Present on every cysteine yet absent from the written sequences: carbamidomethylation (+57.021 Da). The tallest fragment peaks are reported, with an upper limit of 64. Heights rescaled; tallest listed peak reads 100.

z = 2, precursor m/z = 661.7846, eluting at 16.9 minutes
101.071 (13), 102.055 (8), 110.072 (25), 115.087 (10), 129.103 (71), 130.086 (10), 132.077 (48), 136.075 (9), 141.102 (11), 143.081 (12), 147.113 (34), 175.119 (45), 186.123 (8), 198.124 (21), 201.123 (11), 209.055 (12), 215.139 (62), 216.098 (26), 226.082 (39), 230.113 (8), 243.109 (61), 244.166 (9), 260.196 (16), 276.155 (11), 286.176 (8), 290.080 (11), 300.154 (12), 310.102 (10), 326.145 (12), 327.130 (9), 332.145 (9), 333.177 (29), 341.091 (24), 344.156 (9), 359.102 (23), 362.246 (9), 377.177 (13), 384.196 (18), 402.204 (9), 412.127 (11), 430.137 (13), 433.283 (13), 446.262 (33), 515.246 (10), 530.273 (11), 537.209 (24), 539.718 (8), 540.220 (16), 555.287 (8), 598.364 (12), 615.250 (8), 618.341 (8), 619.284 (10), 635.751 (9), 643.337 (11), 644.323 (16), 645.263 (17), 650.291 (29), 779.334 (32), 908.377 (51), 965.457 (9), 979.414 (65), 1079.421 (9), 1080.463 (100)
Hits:
1. NQTAEELCSDR	secure, 99%
Elemental formula: C50H83N17O23S
Precursor error: -1.7 ppm
Bond coverage: 8 of 10
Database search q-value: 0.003
Specificity: one end was not made by the enzyme
Fragment annotation: immonium Q = 101.071, immonium E = 102.055, y1 = 175.119, b2-NH3 = 226.082, b2 = 243.109, b3-H2O = 326.145, b3-NH3 = 327.130, b3 = 344.156, y3 = 377.177, y4 = 537.209, y5 = 650.291, y6 = 779.334, y7 = 908.377, y8 = 979.414, y9 = 1080.463

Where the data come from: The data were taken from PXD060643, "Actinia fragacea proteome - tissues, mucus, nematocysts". Taxonomy: Actinia fragacea. Proteome survey of the sea anemone Actinia fragacea, comparing the venomous nematocyst extract with four tissues (acrorhagi, tentacles, mesenteric filaments, column) and mucus secretion. Nematocysts were isolated from pooled tentacles of specimen batches, and tissues and mucus were dissected from three specimens, to catalogue toxins, antimicrobial peptides and other bioactive proteins. Sample details: extract: SDT buffer protein extract, trypsin digest. The peptides come from proteins digested with trypsin. Data were collected with HCD fragmentation on Q Exactive HF.